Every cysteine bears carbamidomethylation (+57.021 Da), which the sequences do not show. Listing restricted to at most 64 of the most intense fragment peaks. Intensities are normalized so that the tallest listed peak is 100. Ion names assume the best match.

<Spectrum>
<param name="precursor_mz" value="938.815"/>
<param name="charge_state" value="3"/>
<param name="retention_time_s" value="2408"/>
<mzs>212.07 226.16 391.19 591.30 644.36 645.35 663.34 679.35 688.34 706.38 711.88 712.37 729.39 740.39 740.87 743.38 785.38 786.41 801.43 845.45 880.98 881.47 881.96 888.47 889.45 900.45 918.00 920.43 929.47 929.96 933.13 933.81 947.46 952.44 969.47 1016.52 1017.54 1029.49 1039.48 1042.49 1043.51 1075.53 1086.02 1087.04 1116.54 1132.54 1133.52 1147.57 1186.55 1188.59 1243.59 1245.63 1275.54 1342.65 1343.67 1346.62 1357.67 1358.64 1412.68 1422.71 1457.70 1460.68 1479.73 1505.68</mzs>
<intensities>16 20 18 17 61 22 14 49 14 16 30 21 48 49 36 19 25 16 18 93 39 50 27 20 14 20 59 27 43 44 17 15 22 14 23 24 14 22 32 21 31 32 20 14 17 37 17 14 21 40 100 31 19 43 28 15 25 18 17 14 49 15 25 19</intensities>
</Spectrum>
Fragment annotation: {"y5+": 644.36, "y7+": 888.47, "y8+": 1016.52, "y10+": 1245.63, "y12+": 1457.70, "b8+": 969.47, "b9+": 1132.54, "b11+": 1357.67, "b11++": 679.35, "b13++": 785.38, "b17++": 1029.49, "b18++": 1086.02, "y11-H2O+": 1342.65, "b8-NH3+": 952.44, "parent-NH3+++": 933.13, "internal PEYPKP": 712.37}
Match: DEVDRKPEYPKPDTQQMIPFQPR 90%
PTMs: none
Formula: C124H192N34O39S
Explained intensity: 27%
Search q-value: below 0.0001
Source protein: Cleavage stimulation factor subunit 3 (CSTF3, Q12996)
Position in protein: 573-595
Measured neutral mass: 2813.423 Da
Order not shown by the fragments: D1-E8, P10-K11, P12-D13, T14-Q15, P19-R23

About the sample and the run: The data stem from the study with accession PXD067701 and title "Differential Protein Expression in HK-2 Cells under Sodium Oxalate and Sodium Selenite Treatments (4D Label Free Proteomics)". The sample is from Homo sapiens. Sample details: strain: HK-2; material: cells. Protein cleavage by trypsin. Acquisition details: instrument Q Exactive, fragmentation HCD.